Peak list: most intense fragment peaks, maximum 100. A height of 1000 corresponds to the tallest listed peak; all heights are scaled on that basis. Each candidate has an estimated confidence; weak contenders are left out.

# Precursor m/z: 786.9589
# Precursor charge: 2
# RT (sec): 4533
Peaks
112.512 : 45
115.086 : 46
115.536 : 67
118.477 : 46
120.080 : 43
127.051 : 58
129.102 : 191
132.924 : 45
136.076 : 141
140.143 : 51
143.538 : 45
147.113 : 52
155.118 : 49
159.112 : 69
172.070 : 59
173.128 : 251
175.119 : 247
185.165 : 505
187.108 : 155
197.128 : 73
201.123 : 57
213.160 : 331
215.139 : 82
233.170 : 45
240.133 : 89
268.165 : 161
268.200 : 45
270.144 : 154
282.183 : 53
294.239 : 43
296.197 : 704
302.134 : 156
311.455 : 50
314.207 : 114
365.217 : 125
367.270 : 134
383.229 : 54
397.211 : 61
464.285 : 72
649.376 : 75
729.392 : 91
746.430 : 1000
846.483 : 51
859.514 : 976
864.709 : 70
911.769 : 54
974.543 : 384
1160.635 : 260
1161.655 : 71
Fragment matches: 120.080 Imm-F | 159.112 int. VS-CO | 173.128 int. TV-CO | 175.119 y(1) | 185.165 a(2) | 187.108 int. VS | 197.128 int. LT-H2O | 201.123 int. TV | 213.160 b(2) | 215.139 int. LT | 296.197 b(3)-H2O | 302.134 int. SVD | 314.207 b(3) | 649.376 y(5) | 746.430 y(6) | 859.514 y(7) | 974.543 y(8) | 1160.635 y(10)
Assignment: VLTVSVDLPFAQKR 99%
Mods: none | Precursor error: -0.2 ppm | Share of listed intensity explained: 70% | Bond coverage: 8 of 13 | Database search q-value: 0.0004 | Source protein: Thiol peroxidase (tpx, A0A0B6AM22) | Residues: 77-90 | Taxon: Priestia megaterium | Order not shown by the fragments: V1-L2, S5-V6, F10-K13

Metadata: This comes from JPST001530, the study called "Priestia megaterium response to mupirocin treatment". The material is from Priestia megaterium NBRC 15308 = ATCC 14581. Experimental condition: strain: NBRC 15308 (ATCC 14581). Peptides were produced with trypsin as the protease. Data acquired on Q Exactive.